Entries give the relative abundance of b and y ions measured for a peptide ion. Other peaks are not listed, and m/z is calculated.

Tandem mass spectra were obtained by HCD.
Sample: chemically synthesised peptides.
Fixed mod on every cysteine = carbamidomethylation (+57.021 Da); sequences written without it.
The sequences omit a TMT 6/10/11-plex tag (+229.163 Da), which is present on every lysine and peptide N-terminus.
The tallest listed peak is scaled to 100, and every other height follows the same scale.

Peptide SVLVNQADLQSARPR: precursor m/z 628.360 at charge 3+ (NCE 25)
175.119:5 [y1]
272.172:18 [y2]
293.675:3 [y5++]
317.202:3 [b1]
357.704:4 [y6++]
414.246:100 [y7++]
416.271:6 [b2]
471.759:7 [y8++]
529.355:22 [b3]
586.342:8 [y5]
714.401:6 [y6]
734.405:9 [y13++]
742.466:8 [b5]
783.939:6 [y14++]
806.454:19 [b13++]
854.981:6 [b14++]
870.525:5 [b6]
941.562:5 [b7]
1056.589:41 [b8]
1169.673:4 [b9]

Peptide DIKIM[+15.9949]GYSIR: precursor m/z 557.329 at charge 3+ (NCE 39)
175.119:100 [y1]
288.203:11 [y2]
345.197:56 [b1]
375.235:6 [y3]
408.273:46 [b3++]
458.281:15 [b2]
464.815:37 [b4++]
538.333:13 [b5++]
566.844:13 [b6++]
595.320:20 [y5]
606.852:1 [y8++]
648.375:8 [b7++]
663.394:7 [y9++]
691.891:12 [b8++]
742.355:1 [y6]
1295.743:5 [b7]

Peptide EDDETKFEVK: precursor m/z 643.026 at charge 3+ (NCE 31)
359.213:15 [b1]
376.276:24 [y1]
474.240:38 [b2]
475.344:26 [y2]
554.860:13 [y5++]
588.811:31 [b6++]
589.267:68 [b3]
604.387:16 [y3]
605.384:46 [y6++]
662.345:20 [b7++]
669.905:100 [y7++]
718.309:20 [b4]
726.867:51 [b8++]
727.419:61 [y8++]
751.455:22 [y4]
776.401:27 [b9++]
784.932:28 [y9++]
819.357:5 [b5]

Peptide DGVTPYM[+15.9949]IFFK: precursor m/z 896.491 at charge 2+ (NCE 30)
345.197:37 [b1]
376.276:46 [y1]
402.219:14 [b2]
501.287:62 [b3]
523.344:32 [y2]
602.335:100 [b4]
646.352:10 [y8++]
670.413:35 [y3]
783.497:17 [y4]
862.451:13 [b6]
1009.486:13 [b7]
1122.570:13 [b8]
1190.648:35 [y7]
1269.639:10 [b9]
1291.696:18 [y8]

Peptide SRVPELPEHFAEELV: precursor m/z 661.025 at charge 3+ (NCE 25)
118.086:8 [y1]
231.170:33 [y2]
456.279:8 [b6++]
569.327:25 [b8++]
637.856:67 [b9++]
711.391:42 [b10++]
746.909:50 [b11++]
811.430:33 [b12++]
875.952:100 [b13++]
932.494:8 [b14++]

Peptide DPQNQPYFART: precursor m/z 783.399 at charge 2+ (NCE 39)
276.167:3 [y2]
345.197:100 [b1]
347.204:5 [y3]
442.250:5 [b2]
494.272:3 [y4]
570.308:12 [b3]
657.336:2 [y5]
684.351:10 [b4]
723.870:1 [b10++]
754.388:9 [y6]
812.410:12 [b5]
882.447:2 [y7]
996.490:3 [y8]
1072.526:2 [b7]
1124.548:1 [y9]
1221.601:32 [y10]

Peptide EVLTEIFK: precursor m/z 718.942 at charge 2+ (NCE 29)
359.213:100 [b1]
376.276:100 [y1]
458.281:100 [b2]
523.344:50 [y2]
571.365:100 [b3]
636.428:50 [y3]
801.456:100 [b5]
866.518:100 [y5]
914.540:50 [b6]
979.603:100 [y6]
1078.671:50 [y7]

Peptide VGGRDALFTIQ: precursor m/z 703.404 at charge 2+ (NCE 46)
147.076:58 [y1]
260.160:10 [y2]
329.239:42 [b1]
357.708:100 [b5++]
386.260:26 [b2]
393.227:29 [b6++]
443.282:23 [b3]
449.769:32 [b7++]
523.303:39 [b8++]
573.827:10 [b9++]
599.383:10 [b4]
714.410:39 [b5]
785.447:19 [b6]
898.531:19 [b7]
963.526:13 [y8]
1045.599:10 [b8]
1077.569:16 [y10]
1146.647:6 [b9]